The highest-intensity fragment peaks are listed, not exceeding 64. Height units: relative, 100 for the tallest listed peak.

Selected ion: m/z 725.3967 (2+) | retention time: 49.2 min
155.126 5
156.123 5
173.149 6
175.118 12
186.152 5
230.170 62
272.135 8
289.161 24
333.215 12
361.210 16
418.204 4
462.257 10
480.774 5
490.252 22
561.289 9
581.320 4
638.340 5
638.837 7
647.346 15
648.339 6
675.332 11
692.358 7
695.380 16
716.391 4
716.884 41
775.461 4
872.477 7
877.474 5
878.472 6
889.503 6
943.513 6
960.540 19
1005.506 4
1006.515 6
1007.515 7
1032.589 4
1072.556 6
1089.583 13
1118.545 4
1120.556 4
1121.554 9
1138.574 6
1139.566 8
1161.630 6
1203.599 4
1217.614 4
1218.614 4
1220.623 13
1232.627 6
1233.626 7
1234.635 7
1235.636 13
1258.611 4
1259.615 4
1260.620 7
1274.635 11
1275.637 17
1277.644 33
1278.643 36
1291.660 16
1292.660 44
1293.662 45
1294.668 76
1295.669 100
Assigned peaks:
y(1) 175.118
y(2) 289.161
y(3) 418.204
y(4) 775.461
y(5) 889.503
y(6) 960.540
y(6)++ 480.774
y(7) 1089.583
b(1) 361.210
b(2) 490.252
b(3) 561.289
b(4) 675.332
b(5) 1032.589
b(6) 1161.630
b(6)++ 581.320
b(7)++ 638.340
y(2)-NH3 272.135
y(5)-NH3 872.477
y(6)-NH3 943.513
y(7)-NH3 1072.556
a(1) 333.215
a(2) 462.257
a(4) 647.346
p-H2O++ 716.391
p-NH3++ 716.884
whole tag 230.170
b(7)++ 13C 638.837
a(4) 13C 648.339
Likeliest peptide: [TMT6plex]-MEANK[TMT6plex]ENR (high)
Modifications: a TMT 6/10/11-plex tag on the N-terminus and a TMT 6/10/11-plex tag on K5; Molecular formula: C54[13C]8H106N16[15N]2O19S; Share of listed intensity explained: 39%; Bond coverage: 7 of 7; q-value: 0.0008

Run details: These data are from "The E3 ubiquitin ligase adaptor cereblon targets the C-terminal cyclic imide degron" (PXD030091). Species listed for the study: Homo sapiens and Bos taurus. The sample: strain: MM.1S; material: cells. The peptides result from digestion with trypsin. Acquisition details: instrument Orbitrap Fusion Lumos, fragmentation HCD.